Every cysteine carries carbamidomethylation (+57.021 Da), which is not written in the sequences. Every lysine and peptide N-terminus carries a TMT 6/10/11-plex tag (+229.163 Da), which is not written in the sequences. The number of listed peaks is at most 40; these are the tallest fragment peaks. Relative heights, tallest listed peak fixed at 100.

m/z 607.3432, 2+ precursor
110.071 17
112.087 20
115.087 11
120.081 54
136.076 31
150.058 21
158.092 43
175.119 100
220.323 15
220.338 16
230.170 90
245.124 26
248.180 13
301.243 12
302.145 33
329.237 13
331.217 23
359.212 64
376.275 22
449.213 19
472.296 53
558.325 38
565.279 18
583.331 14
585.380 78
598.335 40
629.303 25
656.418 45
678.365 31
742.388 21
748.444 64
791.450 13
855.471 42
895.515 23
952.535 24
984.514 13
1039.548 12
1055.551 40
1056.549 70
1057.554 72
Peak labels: 175.12 y1+ | 629.30 y5+ | 742.39 y6+ | 855.47 y7+ | 359.21 b1+ | 472.30 b2+ | 585.38 b3+ | 748.44 b4+ | 895.52 b5+ | 952.54 b6+ | 158.09 y1-NH3+ | 245.12 y2-NH3+ | 302.15 y3-NH3+ | 449.21 y4-NH3+ | 331.22 a1+ | 598.34 p-H2O++ | 112.09 R-NH3 immonium | 120.08 F immonium | 136.08 Y immonium | 230.17 tag ion
Rank 1: ELIYFGSR 99%
Formula: C54[13C]4H89N12[15N]O15
Precursor error: +1.1 ppm
Matched intensity: 63%
Bond coverage: 7 of 7
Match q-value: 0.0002
Observed mass: 1212.672 Da

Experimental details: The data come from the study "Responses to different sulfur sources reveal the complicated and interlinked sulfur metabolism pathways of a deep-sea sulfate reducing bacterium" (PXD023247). The sample analysed here came from Oceanidesulfovibrio marinus. Conditions of this sample: run type: fraction series; strain: CS1; material: cells. The proteins had been digested by trypsin. Note that the data were acquired on Q Exactive Plus with HCD fragmentation.